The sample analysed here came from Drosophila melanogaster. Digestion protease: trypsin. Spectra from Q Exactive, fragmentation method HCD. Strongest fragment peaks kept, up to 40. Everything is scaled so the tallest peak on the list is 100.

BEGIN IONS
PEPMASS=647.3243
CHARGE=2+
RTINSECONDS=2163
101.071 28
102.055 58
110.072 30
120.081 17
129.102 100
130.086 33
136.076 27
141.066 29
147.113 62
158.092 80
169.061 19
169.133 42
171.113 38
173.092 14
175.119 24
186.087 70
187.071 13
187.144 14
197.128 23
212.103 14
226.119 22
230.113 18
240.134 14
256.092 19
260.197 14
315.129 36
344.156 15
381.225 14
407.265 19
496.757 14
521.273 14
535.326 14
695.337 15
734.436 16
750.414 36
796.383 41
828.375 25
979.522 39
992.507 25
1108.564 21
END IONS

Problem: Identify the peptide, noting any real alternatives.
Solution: NAETQSQQFLK
Confidence: 99%
Alternatives: none

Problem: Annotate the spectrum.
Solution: 147.113 y1, 260.197 y2, 407.265 y3, 535.326 y4, 750.414 y6, 979.522 y8, 1108.564 y9, 186.087 b2, 315.129 b3, 129.102 y1-H2O, 130.086 y1-NH3, 169.061 b2-NH3, 158.092 a2, 344.156 int. QSQ, 101.071 imm Q, 102.055 imm E, 120.081 imm F

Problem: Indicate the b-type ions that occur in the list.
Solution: b2 and b3.

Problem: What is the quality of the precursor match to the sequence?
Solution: Theoretical m/z 647.3253; mass error -1.6 ppm.

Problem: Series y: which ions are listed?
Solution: y1, y2, y3, y4, y6, y8 and y9.

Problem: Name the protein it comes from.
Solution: Mediator of RNA polymerase II transcription subunit 11 (MED11, Q9VVS4), residues 40 to 50.